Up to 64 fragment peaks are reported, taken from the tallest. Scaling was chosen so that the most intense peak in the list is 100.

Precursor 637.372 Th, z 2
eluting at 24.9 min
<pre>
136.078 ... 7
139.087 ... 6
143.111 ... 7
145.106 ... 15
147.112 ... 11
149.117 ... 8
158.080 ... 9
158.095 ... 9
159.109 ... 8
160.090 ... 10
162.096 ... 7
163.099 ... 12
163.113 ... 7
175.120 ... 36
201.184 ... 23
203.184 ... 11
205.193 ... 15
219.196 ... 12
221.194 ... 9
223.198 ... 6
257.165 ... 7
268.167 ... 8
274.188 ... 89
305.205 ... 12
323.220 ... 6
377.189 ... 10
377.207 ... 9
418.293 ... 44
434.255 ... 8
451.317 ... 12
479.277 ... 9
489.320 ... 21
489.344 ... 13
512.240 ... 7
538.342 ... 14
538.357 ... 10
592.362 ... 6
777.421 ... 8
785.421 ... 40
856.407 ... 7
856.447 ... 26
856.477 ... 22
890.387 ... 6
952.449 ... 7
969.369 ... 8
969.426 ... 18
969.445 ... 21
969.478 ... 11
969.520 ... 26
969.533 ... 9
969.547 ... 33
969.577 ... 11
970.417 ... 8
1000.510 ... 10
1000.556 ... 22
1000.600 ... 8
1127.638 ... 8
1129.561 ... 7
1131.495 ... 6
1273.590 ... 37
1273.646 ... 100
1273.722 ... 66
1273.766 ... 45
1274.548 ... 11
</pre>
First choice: (+304.21)-LAPVAEDVR
Est. probability: 0.95
PTMs: an iTRAQ 8-plex tag on the N-terminus | Chemical formula: C49[13C]7H96N15[15N]O17 | Calculated monoisotopic mass: 1272.7345 Da | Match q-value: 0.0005 | Organism: Felis catus | Neutral mass: 1272.729 Da
Peak labels: 175.120 is y1; 274.188 is y2; 785.421 is y7; 856.447 is y8; 418.293 is b1; 489.344 is b2; 1000.556 is b7; 158.095 is y1-NH3; 257.165 is y2-NH3; 268.167 is int. APV

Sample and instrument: Sample species: Felis catus. Sample conditions: time: 7 days post-infection. The protease used was trypsin. Acquired on TripleTOF 5600.